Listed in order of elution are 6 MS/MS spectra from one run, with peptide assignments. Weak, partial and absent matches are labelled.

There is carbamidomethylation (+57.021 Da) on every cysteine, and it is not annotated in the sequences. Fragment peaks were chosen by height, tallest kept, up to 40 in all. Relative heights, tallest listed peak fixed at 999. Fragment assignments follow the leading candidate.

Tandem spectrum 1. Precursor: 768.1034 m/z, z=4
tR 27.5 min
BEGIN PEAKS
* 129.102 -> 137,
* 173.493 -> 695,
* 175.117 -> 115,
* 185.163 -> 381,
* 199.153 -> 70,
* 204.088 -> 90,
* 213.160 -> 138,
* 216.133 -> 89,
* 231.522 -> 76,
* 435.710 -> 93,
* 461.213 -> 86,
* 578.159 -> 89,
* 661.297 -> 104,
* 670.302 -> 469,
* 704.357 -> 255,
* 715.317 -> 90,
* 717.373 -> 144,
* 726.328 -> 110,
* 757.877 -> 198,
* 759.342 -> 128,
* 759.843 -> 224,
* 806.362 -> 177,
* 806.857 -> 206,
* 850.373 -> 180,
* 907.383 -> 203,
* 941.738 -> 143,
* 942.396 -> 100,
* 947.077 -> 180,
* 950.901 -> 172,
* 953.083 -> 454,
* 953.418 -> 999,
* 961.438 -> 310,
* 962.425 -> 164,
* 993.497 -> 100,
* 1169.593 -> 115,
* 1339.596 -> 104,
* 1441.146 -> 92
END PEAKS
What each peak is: 175.117 = y1 +R; 961.438 = y10; 1339.596 = y14; 670.302 = y14²⁺; 806.362 = y17²⁺ +GSQ; 907.383 = y19²⁺ +N(+0.98)S; 950.901 = y20²⁺ +S; 953.083 = y31³⁺; 213.160 = b2 +LV; 1169.593 = b13; 661.297 = y14-H2O²⁺; 942.396 = y20-NH3²⁺; 185.163 = a2; 806.857 = y17²⁺ iso1; 953.418 = y31³⁺ iso1
Suggested sequence: LVPRPGSGSSSGSSN(+0.98)SGSQPGSHPGSQSGSGER
Confidence: 45%
Other contenders: LVPRPGSGSSSGSSNSGSQ(+0.98)PGSHPGSQSGSGER, probability 15%; something else, probability 40%
Localization is not certain.

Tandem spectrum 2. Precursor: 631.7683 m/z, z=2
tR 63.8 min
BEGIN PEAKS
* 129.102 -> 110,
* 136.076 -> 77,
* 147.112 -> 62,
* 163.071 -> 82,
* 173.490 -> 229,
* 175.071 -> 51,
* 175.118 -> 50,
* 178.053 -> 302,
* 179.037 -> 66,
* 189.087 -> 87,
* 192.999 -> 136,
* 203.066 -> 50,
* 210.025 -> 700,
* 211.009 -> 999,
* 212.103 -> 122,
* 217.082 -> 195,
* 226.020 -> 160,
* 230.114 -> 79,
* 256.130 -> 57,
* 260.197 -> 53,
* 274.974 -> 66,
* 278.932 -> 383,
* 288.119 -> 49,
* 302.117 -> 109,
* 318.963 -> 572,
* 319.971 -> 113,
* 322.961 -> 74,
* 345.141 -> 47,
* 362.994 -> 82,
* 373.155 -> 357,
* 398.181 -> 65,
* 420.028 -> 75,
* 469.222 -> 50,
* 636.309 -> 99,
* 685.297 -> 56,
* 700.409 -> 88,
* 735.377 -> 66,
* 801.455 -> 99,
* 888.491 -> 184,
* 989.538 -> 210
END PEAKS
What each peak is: 163.071 = y2 +SG; 217.082 = b2 +SE; 288.119 = b3 +A; 685.297 = b6 +PNW; 189.087 = a2
Suggested sequence: SEAPNWATQDSG
Confidence: 70%
Other contenders: something else, probability 30%

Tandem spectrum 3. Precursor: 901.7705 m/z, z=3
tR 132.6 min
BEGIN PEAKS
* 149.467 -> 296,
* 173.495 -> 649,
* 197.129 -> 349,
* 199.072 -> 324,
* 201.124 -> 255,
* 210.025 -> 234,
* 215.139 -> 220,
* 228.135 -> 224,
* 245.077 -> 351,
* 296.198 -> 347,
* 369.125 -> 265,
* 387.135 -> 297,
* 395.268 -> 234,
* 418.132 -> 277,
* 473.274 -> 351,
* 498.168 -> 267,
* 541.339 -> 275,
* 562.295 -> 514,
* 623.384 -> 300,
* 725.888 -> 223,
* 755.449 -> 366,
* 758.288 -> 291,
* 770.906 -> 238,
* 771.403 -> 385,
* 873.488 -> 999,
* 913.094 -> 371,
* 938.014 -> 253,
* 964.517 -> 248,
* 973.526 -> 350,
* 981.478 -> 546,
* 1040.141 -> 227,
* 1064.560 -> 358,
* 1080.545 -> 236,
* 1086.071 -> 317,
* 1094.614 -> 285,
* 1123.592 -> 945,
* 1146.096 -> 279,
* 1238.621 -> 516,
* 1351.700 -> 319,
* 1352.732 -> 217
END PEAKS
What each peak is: 473.274 = y4; 1123.592 = y10; 562.295 = y10²⁺; 1238.621 = y11 +D; 1351.700 = y12 +L; 725.888 = y13²⁺ +V; 873.488 = y16²⁺ +PVV; 938.014 = y17²⁺ +E; 973.526 = y18²⁺ +A; 1086.071 = y20²⁺ +N(-17.03)Q; 758.288 = b7; 228.135 = y4-H2O²⁺; 964.517 = y18-H2O²⁺; 395.268 = int PVVV; 623.384 = int PVVVLD
Suggested sequence: CVGSEN(-17.03)QAEPVVVLDPVSTHEPQTK
Confidence: 25%
Other contenders: CVGSENQ(-17.03)AEPVVVLDPVSTHEPQTK, probability 15%; something else, probability 60%
Localization is not certain.

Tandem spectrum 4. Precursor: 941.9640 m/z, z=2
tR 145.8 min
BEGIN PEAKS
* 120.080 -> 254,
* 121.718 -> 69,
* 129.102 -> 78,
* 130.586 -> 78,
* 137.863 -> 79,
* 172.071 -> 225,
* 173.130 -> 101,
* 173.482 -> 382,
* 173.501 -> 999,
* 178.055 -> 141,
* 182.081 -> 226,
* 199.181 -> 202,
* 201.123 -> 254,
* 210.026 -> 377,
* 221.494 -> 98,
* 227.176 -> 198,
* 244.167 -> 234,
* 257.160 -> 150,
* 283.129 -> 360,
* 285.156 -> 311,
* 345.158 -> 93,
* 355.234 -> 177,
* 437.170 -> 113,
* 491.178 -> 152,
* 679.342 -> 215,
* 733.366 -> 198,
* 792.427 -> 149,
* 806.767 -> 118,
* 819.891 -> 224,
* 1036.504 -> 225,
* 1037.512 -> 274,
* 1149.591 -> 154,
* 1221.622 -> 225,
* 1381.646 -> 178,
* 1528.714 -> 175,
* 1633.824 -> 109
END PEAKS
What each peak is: no assignments
Suggested sequence: unassigned

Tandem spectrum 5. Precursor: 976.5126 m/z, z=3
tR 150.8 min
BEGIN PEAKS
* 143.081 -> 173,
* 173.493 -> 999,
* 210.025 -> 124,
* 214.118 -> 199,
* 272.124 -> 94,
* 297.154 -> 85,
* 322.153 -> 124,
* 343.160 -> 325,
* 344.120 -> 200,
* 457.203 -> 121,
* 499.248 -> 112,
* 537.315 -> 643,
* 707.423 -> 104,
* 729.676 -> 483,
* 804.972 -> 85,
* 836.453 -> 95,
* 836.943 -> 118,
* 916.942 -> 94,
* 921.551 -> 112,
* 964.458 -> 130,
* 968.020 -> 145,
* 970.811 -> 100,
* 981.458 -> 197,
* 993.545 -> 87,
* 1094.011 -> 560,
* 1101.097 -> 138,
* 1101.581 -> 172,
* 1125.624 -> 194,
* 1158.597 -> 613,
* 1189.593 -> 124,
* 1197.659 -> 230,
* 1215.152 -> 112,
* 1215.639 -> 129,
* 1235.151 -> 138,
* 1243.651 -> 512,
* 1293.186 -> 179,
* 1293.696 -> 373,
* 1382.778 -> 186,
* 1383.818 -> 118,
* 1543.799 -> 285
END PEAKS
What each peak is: 1189.593 = y10; 1543.799 = y14; 836.453 = y15²⁺ +K; 1101.097 = y20²⁺; 1158.597 = y21²⁺ +N(+0.98); 1215.152 = y22²⁺ +I; 1243.651 = y23²⁺ +G; 1293.186 = y24²⁺ +V; 143.081 = b2 +AA; 214.118 = b3 +A; 343.160 = b4 +E; 499.248 = b6 +VG; 1235.151 = y23-NH3²⁺; 272.124 = int AAE; 1293.696 = y24²⁺ iso1
Suggested sequence: AAAEVGIN(+0.98)SETIVKPASVSEEELLNSIR
Confidence: 50%
Other contenders: something else, probability 50%

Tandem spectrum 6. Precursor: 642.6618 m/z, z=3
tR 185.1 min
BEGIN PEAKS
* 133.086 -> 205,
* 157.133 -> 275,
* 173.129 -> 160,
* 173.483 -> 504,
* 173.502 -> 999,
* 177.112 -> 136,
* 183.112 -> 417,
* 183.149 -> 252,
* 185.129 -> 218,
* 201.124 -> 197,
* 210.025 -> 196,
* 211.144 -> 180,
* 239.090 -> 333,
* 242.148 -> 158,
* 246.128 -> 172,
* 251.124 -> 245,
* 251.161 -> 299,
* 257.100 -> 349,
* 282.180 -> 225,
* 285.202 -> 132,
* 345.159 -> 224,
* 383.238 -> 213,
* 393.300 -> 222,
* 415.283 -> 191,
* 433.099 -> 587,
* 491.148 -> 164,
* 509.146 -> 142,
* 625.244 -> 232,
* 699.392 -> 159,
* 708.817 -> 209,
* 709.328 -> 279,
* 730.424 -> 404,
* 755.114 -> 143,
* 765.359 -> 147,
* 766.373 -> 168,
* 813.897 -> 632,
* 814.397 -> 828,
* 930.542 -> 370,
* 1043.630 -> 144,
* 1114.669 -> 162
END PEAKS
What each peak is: 708.817 = y13²⁺; 765.359 = y14²⁺ +L; 813.897 = y15²⁺ +P; 201.124 = b2 +VT; 183.112 = b2-H2O; 282.180 = b3-H2O; 173.129 = a2; 814.397 = y15²⁺ iso1
Suggested sequence: VTVPLMGAISDLCEALSK plus a sodium ion in place of a proton (+21.982 Da), site not determined
Confidence: 40%
Other contenders: something else, probability 60%

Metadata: Material from Mus musculus was analysed. Digestion enzyme: trypsin. Acquisition details: instrument Orbitrap Fusion Lumos, fragmentation HCD.